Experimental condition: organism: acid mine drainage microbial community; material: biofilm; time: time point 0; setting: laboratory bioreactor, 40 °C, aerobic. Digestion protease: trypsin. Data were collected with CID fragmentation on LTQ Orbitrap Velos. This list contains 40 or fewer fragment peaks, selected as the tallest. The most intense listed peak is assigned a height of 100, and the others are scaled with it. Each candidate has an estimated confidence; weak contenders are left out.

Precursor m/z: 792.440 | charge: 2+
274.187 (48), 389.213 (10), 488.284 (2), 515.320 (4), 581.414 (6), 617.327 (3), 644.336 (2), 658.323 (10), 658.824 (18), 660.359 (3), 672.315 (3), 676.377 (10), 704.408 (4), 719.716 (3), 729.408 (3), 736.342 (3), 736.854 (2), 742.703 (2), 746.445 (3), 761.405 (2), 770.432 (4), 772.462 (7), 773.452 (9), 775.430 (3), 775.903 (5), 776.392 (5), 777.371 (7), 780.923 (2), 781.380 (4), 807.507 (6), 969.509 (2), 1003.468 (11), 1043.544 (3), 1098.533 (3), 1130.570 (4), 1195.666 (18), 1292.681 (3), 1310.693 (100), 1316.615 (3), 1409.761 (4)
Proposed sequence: VILVRPETTADDVR
Confidence: probable, 90%
Lower-ranked matches: none
Mods: none
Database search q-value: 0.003
Neutral mass: 1582.865 Da
Stretches of unproven order: V1-R5, P6-E7, T8-D11
Explained peaks: 274.187 (y2); 389.213 (y3); 777.371 (y7); 1003.468 (y9); 581.414 (b5); 807.507 (b7); 1195.666 (b11); 1310.693 (b12); 1409.761 (b13); 1292.681 (b12-H2O)